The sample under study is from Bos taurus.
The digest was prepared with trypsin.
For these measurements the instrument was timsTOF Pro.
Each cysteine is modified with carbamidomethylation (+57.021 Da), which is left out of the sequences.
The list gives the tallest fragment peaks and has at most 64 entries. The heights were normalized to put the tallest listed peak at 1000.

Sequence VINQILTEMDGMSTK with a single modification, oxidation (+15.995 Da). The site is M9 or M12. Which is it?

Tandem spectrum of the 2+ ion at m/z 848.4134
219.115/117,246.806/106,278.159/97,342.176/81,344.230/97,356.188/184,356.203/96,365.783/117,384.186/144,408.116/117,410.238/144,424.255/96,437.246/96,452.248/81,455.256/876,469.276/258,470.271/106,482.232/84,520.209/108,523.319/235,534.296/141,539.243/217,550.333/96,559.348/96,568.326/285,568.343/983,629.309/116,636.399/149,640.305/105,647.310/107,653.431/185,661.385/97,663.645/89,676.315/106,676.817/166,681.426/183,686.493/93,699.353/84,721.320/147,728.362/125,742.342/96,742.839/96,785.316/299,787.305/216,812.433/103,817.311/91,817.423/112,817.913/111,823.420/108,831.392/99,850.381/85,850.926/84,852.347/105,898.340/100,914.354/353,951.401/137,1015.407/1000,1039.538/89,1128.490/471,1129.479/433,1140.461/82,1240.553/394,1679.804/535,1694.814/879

ion(s): y(4) at 482.232 and y(5) at 539.243 | fits: M12 | does not fit: M9. Site = M12; peptide = VINQILTEMDGM[+15.9949]STK.

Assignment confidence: confident
Peak assignments:
b(4)-H2O: 437.246
b(4): 455.256
int INQI: 469.276
y(4): 482.232
y(5): 539.243
b(5)-H2O: 550.333
b(5): 568.343
a(6): 653.431
y(12)-H2O²⁺: 676.315
y(12)-NH3²⁺: 676.817
b(6): 681.426
y(7)-CH4SO: 721.320
y(13)²⁺: 742.342
y(13)²⁺ isotope: 742.839
y(7): 785.316
y(8): 914.354
y(9)-CH4SO: 951.401
y(9): 1015.407
y(10): 1128.490